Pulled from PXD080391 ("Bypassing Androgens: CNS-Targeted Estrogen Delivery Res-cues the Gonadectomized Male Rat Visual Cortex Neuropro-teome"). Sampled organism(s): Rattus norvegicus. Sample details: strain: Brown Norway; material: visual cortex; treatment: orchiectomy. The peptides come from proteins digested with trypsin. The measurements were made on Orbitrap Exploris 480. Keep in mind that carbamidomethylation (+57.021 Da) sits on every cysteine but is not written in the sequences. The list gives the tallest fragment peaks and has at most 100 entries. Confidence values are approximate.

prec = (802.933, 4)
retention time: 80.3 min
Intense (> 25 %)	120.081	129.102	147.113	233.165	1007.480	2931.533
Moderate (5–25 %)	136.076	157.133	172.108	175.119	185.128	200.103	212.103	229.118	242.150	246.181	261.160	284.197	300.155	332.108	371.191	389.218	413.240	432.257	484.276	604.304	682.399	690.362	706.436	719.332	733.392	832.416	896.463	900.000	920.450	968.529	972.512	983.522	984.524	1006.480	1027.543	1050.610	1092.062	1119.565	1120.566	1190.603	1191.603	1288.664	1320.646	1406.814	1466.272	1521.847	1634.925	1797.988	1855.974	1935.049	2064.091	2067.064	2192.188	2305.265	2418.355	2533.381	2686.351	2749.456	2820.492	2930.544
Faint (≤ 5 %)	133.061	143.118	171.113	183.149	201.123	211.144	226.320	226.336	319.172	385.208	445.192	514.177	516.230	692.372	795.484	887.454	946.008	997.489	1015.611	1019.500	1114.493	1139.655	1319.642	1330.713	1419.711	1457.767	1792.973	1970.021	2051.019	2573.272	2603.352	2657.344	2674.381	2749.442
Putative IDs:
1) FIQASEDLLKEHYIDLKDRPFFSGLVK, probability 0.99
Modifications: none | Monoisotopic mass: 3207.6968 Da | Source protein: Nucleoside diphosphate kinase A (Nme1, Q05982) | Organism: Rattus norvegicus
Annotation:
120.08 → immonium F
129.10 → y1-H2O
136.08 → immonium Y
143.12 → GL-CO internal
147.11 → y1
171.11 → GL internal
172.11 → QA-CO internal
200.10 → QA internal
201.12 → DL-CO internal
229.12 → DL internal
233.17 → a2
242.15 → IQ internal
246.18 → y2
261.16 → b2
332.11 → SED internal
389.22 → b3
445.19 → SEDL internal
983.52 → y25³⁺
1050.61 → y9
1406.81 → y12
1466.27 → y25-NH3²⁺
1521.85 → y13
1634.93 → y14
1797.99 → y15
1935.05 → y16
2064.09 → y17
2192.19 → y18
2305.27 → y19
2418.36 → y20
2533.38 → y21
2749.46 → y23
2820.49 → y24
2930.54 → y25-H2O
2931.53 → y25-NH3
Likely also present: LAVEALSSLDGDLSGR (2+), giving y1 175.12, b2 185.13, b3 284.20, y3 319.17, b4 413.24, y4 432.26, b5 484.28, y6 604.30, y7 719.33, y8 832.42, y10 1006.48, y11 1119.57, y12 1190.60, y13 1319.64